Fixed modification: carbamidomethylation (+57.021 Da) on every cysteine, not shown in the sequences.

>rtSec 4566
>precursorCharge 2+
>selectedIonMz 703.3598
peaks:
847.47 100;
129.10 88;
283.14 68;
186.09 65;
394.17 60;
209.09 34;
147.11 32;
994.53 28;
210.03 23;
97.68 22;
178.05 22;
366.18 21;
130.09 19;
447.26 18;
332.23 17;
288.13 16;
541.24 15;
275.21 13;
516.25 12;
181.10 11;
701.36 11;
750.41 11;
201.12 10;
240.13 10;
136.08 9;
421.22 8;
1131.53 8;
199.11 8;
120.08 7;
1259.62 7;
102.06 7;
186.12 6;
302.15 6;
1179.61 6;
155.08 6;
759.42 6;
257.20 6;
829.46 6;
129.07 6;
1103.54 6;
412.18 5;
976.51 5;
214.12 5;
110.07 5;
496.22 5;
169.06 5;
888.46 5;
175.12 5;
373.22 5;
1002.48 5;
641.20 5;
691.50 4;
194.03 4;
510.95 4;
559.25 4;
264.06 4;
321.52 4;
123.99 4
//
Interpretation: EPGQFPGFVDGKK 0.99
Modifications: none; Chemical formula: C65H96N16O19; Monoisotopic mass: 1404.7038 Da; Precursor mass error: +0.9 ppm; Cleavages seen: 8 of 12; From protein: Ribosomal protein S9 (LtaPh_2314400, A0A640KID9); Protein positions: 421-433; Precursor neutral mass: 1404.705 Da; Order taken from the database: E1-P2, G3-Q4, G7-V9
Peak labels: 847.47 y8 | 129.10 y1-H2O | 283.14 internal PGQ | 186.09 internal GQ | 394.17 b4-H2O | 209.09 b2-H2O | 147.11 y1 | 994.53 y9 | 130.09 y1-NH3 | 447.26 y4 | 332.23 y3 | 541.24 b5-H2O | 275.21 y2 | 516.25 internal PGFVD | 750.41 y7 | 199.11 a2 | 120.08 F immonium | 102.06 a1 | 186.12 internal GK | 302.15 internal FPG | 1179.61 y11 | 155.08 internal PG | 257.20 y2-H2O | 829.46 y8-H2O | 412.18 b4 | 559.25 b5

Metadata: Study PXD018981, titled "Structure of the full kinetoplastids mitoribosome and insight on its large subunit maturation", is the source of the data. Species in the dataset: Leishmania tarentolae and Trypanosoma cruzi cruzi. Digestion: trypsin. The peptide ions were fragmented by HCD; the mass spectrometer was Q Exactive.